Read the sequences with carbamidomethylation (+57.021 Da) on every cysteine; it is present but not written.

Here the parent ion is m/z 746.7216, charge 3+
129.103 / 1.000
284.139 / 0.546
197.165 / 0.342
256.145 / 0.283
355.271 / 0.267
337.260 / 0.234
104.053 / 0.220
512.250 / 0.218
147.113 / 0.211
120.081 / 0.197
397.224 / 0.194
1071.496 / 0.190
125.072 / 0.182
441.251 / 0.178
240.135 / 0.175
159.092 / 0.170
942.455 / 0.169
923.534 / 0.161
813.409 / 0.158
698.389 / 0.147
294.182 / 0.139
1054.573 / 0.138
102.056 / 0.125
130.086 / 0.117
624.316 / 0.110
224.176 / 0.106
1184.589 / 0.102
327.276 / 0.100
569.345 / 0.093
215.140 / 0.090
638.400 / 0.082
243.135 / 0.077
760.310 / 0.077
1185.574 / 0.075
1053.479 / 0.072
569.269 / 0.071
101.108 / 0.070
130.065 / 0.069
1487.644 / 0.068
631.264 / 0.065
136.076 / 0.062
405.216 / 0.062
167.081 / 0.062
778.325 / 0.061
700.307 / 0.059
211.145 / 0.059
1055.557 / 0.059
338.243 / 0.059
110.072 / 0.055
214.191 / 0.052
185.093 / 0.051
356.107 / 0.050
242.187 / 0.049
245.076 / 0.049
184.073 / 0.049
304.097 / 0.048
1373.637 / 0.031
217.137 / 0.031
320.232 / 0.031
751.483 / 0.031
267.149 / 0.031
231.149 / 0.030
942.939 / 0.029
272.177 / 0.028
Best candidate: KLLPWLDGMLEEDEKFFK, 99%
Chemical formula: C106H160N22O29S | Explained intensity: 78% | Protein: Fructose-bisphosphate aldolase (fba, P53444) | Precursor neutral mass: 2237.143 Da | Residues whose order the peaks leave open: K1-L2, P4-W5, D7-G8
Labelled peaks: 101.108 = a1+; 102.056 = imm(E); 104.053 = imm(M); 120.081 = imm(F); 129.103 = y1-H2O+; 130.086 = y1-NH3+; 147.113 = y1+; 159.092 = imm(W); 211.145 = int(LP); 214.191 = a2+; 215.140 = int(LE-CO); 224.176 = b2-H2O+; 242.187 = b2+; 243.135 = int(LE); 245.076 = int(ED); 256.145 = int(PW-CO); 284.139 = int(PW); 294.182 = y2+; 304.097 = int(DGM); 327.276 = a3+; 337.260 = b3-H2O+; 338.243 = b3-NH3+; 355.271 = b3+; 397.224 = int(LPW); 405.216 = int(EKF); 441.251 = y3+; 512.250 = int(PWLD); 569.269 = int(PWLDG); 569.345 = y4+; 638.400 = b5+; 698.389 = y5+; 700.307 = int(PWLDGM); 751.483 = b6+; 813.409 = y6+; 923.534 = b8+; 942.455 = y7+; 1053.479 = y8-H2O+; 1054.573 = b9+; 1071.496 = y8+; 1184.589 = y9+

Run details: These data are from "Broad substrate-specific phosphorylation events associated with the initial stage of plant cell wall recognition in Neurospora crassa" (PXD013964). The sample comes from Neurospora crassa. Sample details: strain: FGSC 2489; genotype: wild type; medium: Vogel's salts, pre-grown on 2% sucrose; treatment: D-galacturonic acid + L-rhamnose; dose: 1 mM each; time: 2 minute. Digestion of the proteins employed trypsin. Acquisition was done on Q Exactive.